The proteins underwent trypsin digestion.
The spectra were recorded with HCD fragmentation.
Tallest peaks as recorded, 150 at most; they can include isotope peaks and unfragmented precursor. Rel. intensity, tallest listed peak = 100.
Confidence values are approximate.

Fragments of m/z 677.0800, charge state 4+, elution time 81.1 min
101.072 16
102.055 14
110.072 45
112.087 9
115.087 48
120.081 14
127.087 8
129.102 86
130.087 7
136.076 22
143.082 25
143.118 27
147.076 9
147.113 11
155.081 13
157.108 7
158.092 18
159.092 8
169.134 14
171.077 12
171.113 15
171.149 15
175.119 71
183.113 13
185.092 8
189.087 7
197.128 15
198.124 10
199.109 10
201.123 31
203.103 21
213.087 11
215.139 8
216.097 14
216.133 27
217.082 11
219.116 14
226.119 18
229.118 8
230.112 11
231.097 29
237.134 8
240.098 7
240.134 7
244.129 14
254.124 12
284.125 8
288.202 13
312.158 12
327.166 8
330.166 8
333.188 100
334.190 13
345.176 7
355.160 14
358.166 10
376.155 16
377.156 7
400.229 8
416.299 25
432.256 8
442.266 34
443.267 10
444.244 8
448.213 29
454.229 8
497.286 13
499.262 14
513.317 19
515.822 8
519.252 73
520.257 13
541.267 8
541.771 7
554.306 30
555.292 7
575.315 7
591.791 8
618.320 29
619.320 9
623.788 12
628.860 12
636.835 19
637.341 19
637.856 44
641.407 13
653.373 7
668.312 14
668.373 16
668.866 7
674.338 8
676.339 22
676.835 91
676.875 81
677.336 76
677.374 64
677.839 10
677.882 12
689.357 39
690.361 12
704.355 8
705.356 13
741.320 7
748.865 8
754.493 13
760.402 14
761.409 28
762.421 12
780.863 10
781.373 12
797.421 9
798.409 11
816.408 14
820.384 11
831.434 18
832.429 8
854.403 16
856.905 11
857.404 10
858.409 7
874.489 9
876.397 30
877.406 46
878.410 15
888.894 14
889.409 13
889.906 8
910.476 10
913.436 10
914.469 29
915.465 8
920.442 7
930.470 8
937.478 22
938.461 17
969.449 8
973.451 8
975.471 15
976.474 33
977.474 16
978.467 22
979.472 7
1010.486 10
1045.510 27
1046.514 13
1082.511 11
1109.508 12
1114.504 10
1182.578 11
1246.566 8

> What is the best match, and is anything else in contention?
  AATEVSKELSESQVHMM[+15.9949]AAAVADGTR (prob. 0.95)

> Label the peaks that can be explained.
101.072 = Imm-Q; 102.055 = Imm-E; 110.072 = Imm-H; 112.087 = Imm-R-NH3; 115.087 = a2; 143.082 = b2; 157.108 = y1-H2O; 158.092 = y1-NH3; 175.119 = y1; 216.097 = y4-NH3++; 216.133 = a3; 226.119 = b3-H2O; 244.129 = b3; 312.158 = int. TEV-H2O; 327.166 = int. SKE-H2O; 330.166 = int. TEV; 333.188 = y3; 334.190 = y3 isotope; 345.176 = int. SKE; 355.160 = b4-H2O; 444.244 = int. EVSK; 448.213 = y4; 454.229 = b5-H2O; 519.252 = y5; 520.257 = y5 isotope; 541.267 = b6-H2O; 591.791 = y12-CH4SO++; 618.320 = y6; 619.320 = y6 isotope; 623.788 = y12++; 689.357 = y7; 690.361 = y7 isotope; 748.865 = y15-CH4SO++; 780.863 = y15++; 816.408 = b8; 831.434 = y9; 914.469 = y10-CH4SO; 915.465 = y10-CH4SO isotope; 973.451 = b18++; 978.467 = y10; 979.472 = y10 isotope; 1045.510 = y11-CH4SO; 1046.514 = y11-CH4SO isotope; 1109.508 = y11; 1246.566 = y12